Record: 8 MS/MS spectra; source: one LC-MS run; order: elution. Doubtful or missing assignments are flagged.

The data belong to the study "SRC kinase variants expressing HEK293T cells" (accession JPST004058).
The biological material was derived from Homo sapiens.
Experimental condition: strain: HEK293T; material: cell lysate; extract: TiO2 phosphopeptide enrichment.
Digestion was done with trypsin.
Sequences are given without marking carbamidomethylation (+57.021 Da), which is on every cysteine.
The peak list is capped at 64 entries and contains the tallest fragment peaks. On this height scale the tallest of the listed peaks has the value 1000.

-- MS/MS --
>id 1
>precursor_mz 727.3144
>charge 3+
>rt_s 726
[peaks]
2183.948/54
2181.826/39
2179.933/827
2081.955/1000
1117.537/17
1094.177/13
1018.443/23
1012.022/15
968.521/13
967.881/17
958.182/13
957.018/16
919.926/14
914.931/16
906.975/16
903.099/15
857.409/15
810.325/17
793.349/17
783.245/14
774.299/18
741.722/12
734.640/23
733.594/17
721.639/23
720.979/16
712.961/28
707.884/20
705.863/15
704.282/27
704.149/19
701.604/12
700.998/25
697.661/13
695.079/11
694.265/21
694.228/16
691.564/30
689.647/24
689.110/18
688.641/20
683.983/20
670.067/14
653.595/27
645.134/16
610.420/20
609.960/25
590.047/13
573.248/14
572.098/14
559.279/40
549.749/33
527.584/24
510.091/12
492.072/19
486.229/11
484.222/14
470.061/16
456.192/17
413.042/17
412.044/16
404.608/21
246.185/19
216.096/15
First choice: GS(ph)QNSSEHRPPASSTSEDVK
Confidence: 0.60
Alternatives: GSQNS(ph)SEHRPPASSTSEDVK, probability 0.20; GSQNSS(ph)EHRPPASSTSEDVK, probability 0.05
Fragment assignments (top candidate): prec (2179.93), y11^2 (559.28), y17^3 (609.96), prec-17^3 (721.64), y2 (246.19), b18^2 (967.88), b5-98 (456.19), y11 (1117.54), y13^2 (705.86), y16^2 (857.41)

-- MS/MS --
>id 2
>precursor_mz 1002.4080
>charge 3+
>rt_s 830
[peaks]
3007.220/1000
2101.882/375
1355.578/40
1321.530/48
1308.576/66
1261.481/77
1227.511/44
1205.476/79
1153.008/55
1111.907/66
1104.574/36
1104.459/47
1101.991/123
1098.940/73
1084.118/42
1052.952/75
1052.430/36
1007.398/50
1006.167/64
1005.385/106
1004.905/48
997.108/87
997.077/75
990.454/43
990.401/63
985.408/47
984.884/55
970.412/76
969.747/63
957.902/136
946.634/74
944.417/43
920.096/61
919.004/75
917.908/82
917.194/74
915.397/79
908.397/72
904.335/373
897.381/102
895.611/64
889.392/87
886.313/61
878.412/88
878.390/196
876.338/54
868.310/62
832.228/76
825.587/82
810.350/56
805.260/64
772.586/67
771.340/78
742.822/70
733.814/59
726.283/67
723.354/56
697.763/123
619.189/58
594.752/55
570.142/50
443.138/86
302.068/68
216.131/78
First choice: S(ph)SSTSSSTVTSSAGSEQQNQSSSGSESTDK
Confidence: 0.20
Alternatives: SSSTS(ph)SSTVTSSAGSEQQNQSSSGSESTDK, probability 0.10; SSS(ph)TSSSTVTSSAGSEQQNQSSSGSESTDK, probability 0.05; SSSTSS(ph)STVTSSAGSEQQNQSSSGSESTDK, probability 0.05; something else, probability 0.60
Fragment assignments (top candidate): y21 (2101.88), b9 (904.34), b10 (1005.39), y9 (897.38), b8 (805.26), prec-98^3 (969.75), b9-18 (886.31), y8 (810.35), a9 (876.34)

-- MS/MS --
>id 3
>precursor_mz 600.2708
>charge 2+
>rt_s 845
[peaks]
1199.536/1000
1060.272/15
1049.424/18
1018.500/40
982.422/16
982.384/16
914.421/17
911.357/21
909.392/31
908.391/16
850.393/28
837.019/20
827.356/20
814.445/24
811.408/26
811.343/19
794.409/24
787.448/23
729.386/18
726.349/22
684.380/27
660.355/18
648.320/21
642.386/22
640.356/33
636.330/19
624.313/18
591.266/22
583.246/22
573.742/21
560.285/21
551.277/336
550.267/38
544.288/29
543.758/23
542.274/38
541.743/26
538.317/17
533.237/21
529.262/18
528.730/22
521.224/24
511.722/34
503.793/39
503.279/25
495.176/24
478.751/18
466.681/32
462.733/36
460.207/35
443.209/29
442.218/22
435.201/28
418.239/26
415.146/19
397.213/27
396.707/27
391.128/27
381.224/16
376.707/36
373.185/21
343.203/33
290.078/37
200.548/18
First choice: SRES(ph)LEEAAK
Confidence: 0.90
Fragment assignments: prec (1199.54), prec-98^2 (551.28), prec-18^2 (591.27), b3 (373.19), b7 (911.36), y7 (827.36), y5-18 (529.26), y6 (660.36), y7-98 (729.39), b8 (982.38)

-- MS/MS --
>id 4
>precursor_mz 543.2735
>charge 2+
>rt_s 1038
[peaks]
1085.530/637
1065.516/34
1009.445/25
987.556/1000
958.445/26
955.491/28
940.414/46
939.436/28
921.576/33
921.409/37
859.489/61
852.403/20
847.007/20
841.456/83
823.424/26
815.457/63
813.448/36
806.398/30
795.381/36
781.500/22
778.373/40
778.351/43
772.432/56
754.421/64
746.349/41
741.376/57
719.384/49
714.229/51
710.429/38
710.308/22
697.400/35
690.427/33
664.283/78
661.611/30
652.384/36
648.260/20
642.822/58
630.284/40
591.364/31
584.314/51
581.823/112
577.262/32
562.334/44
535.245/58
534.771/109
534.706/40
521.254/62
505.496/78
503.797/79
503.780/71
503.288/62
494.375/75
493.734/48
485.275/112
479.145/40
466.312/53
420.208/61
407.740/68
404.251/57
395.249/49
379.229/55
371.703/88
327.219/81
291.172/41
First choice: RLGS(ph)STLGSK
Confidence: 0.60
Alternatives: RLGSS(ph)TLGSK, probability 0.25; RLGSST(ph)LGSK, probability 0.05
Fragment assignments (top candidate): b9-98 (841.46), b3 (327.22), b6-18 (664.28), b8-98 (754.42), y4 (404.25), b6-98 (584.31), b7-17 (778.35), b7 (795.38), b7-98 (697.40), b9 (939.44), b8 (852.40)

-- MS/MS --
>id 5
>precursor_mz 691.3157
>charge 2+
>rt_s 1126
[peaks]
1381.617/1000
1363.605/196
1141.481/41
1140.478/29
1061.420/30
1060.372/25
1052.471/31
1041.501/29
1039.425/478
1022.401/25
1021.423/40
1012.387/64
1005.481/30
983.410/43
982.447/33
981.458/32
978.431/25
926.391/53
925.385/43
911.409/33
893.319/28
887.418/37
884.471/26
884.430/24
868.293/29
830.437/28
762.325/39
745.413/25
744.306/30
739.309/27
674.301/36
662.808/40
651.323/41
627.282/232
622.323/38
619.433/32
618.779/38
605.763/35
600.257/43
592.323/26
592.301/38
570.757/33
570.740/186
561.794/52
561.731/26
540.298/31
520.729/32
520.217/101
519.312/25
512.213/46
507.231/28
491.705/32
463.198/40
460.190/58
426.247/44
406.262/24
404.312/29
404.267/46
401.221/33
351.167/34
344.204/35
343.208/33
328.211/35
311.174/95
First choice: GALTGGYY(ph)DTRK
Confidence: 0.95
Fragment assignments: prec (1381.62), y8 (1039.43), y10^2 (627.28), y9^2 (570.74), y8^2 (520.22), y3 (404.27), y6 (925.39), y6^2 (463.20), y11^2 (662.81), y8-18 (1021.42), y5 (762.33), y10-17^2 (618.78), y7^2 (491.71), y5-18 (744.31), y9 (1140.48), y9-18^2 (561.73), y8-17 (1022.40)

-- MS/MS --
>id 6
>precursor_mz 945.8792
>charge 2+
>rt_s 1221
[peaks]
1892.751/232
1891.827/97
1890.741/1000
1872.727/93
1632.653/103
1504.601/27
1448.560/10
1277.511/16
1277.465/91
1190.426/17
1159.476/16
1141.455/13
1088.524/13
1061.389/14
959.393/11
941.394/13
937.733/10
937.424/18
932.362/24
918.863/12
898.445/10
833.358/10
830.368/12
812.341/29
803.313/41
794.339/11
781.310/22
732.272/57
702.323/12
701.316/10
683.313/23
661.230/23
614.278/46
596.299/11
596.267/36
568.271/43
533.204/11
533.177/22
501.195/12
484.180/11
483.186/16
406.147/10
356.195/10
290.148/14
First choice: EEAGGGISEEEAAQY(ph)DR
Confidence: 0.99
Fragment assignments: prec (1890.74), y15 (1632.65), y10 (1277.47), y5 (732.27), b7 (614.28), y6 (803.31), b7-18 (596.27), b9-18 (812.34), y13 (1504.60), y7 (932.36), b8-18 (683.31), y4 (661.23), y14^2 (781.31), y3 (533.18), y9 (1190.43), b12 (1159.48), b6-18 (483.19), y8 (1061.39), y2 (290.15), b10-18 (941.39), b12-18 (1141.46), b9 (830.37), b6 (501.20), b10 (959.39), b8 (701.32)

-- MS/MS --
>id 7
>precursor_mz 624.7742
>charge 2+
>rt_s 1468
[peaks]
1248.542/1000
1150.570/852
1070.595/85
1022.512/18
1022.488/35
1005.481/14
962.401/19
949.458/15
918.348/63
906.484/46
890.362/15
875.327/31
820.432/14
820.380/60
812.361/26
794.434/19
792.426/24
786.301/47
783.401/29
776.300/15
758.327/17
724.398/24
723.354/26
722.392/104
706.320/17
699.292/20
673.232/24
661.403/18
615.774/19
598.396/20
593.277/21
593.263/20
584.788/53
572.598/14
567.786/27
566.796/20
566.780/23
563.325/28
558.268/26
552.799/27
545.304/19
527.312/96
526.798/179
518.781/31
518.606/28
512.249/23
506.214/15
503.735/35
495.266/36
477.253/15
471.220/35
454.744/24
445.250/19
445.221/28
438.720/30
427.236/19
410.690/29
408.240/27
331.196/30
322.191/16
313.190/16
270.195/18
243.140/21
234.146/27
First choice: RLS(ph)S(ph)SLNPSK
Confidence: 0.80
Alternatives: RLS(ph)SS(ph)LNPSK, probability 0.05
Fragment assignments (top candidate): prec (1248.54), b7 (918.35), b7-98 (820.38), b6-18 (786.30), y3 (331.20), b7-98^2 (410.69), y2 (234.15), y7 (812.36), prec-18^2 (615.77), y4-18 (427.24), b2 (270.20), b6-98 (706.32), y3-18 (313.19), a7 (890.36), b4-98 (506.21)

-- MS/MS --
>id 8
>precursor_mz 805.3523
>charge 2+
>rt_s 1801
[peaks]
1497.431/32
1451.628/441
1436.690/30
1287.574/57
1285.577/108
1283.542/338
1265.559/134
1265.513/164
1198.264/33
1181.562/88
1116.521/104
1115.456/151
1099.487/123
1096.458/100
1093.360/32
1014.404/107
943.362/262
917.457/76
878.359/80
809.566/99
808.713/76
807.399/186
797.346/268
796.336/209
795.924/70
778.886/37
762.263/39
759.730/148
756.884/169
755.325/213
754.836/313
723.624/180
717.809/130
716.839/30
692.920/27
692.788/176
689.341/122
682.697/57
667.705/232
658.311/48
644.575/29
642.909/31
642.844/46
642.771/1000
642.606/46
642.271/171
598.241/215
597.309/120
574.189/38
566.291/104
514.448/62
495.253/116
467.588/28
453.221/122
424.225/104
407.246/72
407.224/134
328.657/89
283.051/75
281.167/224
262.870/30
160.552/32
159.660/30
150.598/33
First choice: TGPAPATAGFY(ph)EYGK
Confidence: 0.55
Alternatives: TGPAPATAGFYEY(ph)GK, probability 0.40
Fragment assignments (top candidate): y13 (1451.63), y11 (1283.54), y14^2 (754.84), y7 (943.36), prec-18^2 (796.34), y11^2 (642.27), y11-18 (1265.51), y9 (1115.46), y13-17^2 (717.81), b6 (495.25), y8 (1014.40), b5 (424.23), b11-18 (1096.46)